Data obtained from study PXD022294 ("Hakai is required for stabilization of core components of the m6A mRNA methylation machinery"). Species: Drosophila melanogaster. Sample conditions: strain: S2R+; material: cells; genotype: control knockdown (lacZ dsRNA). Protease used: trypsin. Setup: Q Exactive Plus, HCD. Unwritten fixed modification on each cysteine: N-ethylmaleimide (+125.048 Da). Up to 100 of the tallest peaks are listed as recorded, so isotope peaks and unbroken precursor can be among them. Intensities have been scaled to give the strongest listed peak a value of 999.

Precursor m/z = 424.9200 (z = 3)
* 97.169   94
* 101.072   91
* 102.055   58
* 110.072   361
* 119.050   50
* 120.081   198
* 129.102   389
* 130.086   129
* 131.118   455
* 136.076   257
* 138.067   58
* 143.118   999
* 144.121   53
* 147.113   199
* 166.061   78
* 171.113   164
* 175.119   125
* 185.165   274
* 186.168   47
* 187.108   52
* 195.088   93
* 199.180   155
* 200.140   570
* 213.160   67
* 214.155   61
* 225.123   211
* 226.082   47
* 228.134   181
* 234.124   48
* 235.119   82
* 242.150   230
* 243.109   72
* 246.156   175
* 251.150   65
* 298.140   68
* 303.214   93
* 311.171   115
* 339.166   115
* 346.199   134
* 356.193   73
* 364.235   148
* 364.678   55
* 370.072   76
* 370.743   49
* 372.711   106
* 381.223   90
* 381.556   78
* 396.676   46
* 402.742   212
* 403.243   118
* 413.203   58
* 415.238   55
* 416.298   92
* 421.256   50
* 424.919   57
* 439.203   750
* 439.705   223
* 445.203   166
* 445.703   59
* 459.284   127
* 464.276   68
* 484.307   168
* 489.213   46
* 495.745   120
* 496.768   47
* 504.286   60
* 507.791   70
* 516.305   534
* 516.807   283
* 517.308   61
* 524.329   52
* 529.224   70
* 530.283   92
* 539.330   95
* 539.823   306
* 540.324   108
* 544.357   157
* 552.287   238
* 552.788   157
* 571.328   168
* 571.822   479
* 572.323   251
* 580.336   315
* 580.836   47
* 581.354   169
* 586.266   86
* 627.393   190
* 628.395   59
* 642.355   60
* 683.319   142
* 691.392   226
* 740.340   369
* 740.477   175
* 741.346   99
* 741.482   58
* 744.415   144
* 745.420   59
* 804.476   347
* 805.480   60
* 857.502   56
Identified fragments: immonium Q at 101.072, y1-H2O at 129.102, y1-NH3 at 130.086, y1 at 147.113, y3-NH3²⁺ at 200.140, a2 at 214.155, b2-NH3 at 225.123, b2 at 242.150, y2 at 303.214, b3-NH3 at 339.166, y5²⁺ at 346.199, b3 at 356.193, y6-CH4SO²⁺ at 370.743, y6²⁺ at 402.742, y6²⁺ M+1 at 403.243, y3 at 416.298, precursor³⁺ at 424.919, y7²⁺ at 459.284, y8-CH4SO²⁺ at 484.307, y8-NH3²⁺ at 507.791, y8²⁺ at 516.305, y8²⁺ M+1 at 516.807, y8²⁺ M+2 at 517.308, y4 at 544.357, y9-NH3²⁺ at 571.822, y9-NH3²⁺ M+1 at 572.323, y9²⁺ at 580.336, y9²⁺ M+1 at 580.836, y5-CH4SO at 627.393, y5-CH4SO M+1 at 628.395, y5 at 691.392, y6-CH4SO at 740.477, y6-CH4SO M+1 at 741.482, y6 at 804.476, y6 M+1 at 805.480
Peptide: LQNILM(+15.99)QLRK
Confidence: 99%
PTMs: oxidation on M6
Molecular formula: C55H101N17O15S
Error: -0.2 ppm
Share of listed intensity explained: 41%
Bonds covered: 9 of 9
From protein: Chromatin-remodeling complex ATPase chain Iswi (Iswi, Q24368)
Species: Drosophila melanogaster
Measured neutral mass: 1271.738 Da
Stretches of unproven order: none
Probable co-eluting peptide: GLLLHGPPGCGK (3+, m/z 425.23): b2 at 171.113, y4 at 489.213, y5 at 586.266, y6 at 683.319, y7 at 740.340